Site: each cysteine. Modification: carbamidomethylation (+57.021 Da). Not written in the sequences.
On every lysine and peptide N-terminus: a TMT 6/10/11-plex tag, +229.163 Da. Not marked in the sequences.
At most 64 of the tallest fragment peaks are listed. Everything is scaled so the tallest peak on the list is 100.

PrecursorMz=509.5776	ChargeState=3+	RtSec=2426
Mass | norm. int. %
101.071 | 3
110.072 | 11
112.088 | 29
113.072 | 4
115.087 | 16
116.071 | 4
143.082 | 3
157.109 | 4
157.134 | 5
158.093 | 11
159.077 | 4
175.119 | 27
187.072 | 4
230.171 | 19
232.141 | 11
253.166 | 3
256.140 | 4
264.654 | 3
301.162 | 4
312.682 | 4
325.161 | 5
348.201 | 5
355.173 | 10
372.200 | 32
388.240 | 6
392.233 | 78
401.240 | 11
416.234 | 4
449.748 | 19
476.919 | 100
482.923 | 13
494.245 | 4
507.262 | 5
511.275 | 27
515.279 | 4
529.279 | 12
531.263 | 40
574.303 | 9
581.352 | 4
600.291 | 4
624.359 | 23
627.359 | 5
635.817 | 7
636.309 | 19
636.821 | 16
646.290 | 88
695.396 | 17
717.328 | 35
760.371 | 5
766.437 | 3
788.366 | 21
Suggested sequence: GEDDAALRAS[Phospho]GR (0.99)
PTMs: phosphorylation on S10 | Intensity explained: 72% | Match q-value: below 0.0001 | Protein: Thyrotropin-releasing hormone-degrading ectoenzyme (Trhde, Q8K093)
Fragment annotation: {"y1": 175.119, "y2": 232.141, "b2": 416.234, "b3": 531.263, "b4": 646.290, "b5": 717.328, "b6": 788.366, "b8^2": 529.279, "y1-H2O": 157.109, "y1-NH3": 158.093, "y3-H3PO4": 301.162, "y4-H3PO4": 372.200, "y5-H3PO4^2": 264.654, "y8-H3PO4^2": 392.233, "y9-H3PO4^2": 449.748, "y10-H3PO4^2": 507.262, "a2": 388.240, "a6": 760.371, "prec-H3PO4^3": 476.919, "int. AA-CO": 115.087, "int. AA": 143.082, "int. DA-CO": 159.077, "int. DA": 187.072, "immonium R-NH3": 112.088, "whole tag": 230.171}

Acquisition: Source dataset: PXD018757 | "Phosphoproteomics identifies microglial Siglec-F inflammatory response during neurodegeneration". Biological source: Mus musculus. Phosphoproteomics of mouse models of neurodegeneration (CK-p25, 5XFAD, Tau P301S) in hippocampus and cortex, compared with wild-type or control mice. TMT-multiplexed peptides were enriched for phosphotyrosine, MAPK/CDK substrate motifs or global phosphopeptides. Sample details: method: TMT labelled, phosphopeptide enrichment, LC-MS/MS. The digestion used trypsin. For these spectra the fragmentation method was HCD.